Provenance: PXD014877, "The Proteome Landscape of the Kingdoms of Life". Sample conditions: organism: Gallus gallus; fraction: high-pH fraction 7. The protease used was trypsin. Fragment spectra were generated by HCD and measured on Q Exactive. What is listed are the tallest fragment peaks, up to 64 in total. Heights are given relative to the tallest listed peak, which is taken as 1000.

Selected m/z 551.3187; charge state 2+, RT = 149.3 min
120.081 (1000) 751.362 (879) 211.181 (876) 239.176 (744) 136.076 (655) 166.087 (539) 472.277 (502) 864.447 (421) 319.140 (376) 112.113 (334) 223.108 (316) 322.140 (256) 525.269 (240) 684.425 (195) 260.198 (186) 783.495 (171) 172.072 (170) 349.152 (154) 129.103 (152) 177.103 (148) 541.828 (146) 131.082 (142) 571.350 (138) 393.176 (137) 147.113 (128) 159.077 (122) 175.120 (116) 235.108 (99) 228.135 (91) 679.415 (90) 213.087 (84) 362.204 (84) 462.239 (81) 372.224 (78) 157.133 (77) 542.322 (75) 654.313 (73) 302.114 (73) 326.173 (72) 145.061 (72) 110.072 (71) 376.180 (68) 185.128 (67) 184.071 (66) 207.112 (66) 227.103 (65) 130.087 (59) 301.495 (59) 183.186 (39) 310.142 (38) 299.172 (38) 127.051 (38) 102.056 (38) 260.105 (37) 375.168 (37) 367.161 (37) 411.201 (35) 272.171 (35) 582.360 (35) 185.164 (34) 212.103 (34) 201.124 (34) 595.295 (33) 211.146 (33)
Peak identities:
| m/z | ion |
|---|---|
| 147.113 | y1 +K |
| 260.198 | y2 +L |
| 472.277 | y4 +PD |
| 571.350 | y5 +V |
| 684.425 | y6 +L |
| 783.495 | y7 +V |
| 172.072 | b2 +NG |
| 319.140 | b3 +F |
| 129.103 | y1-H2O |
| 130.087 | y1-NH3 |
| 302.114 | b3-NH3 |
| 326.173 | int. PDL |
| 120.081 | immonium F |
Proposed sequence: NGFVLVPDLK
ID confidence: 0.99
Other possibilities: none found
Molecular formula: C52H84N12O14
Theoretical neutral mass: 1100.6230 Da
Error: -0.1 ppm
Organism: Gallus gallus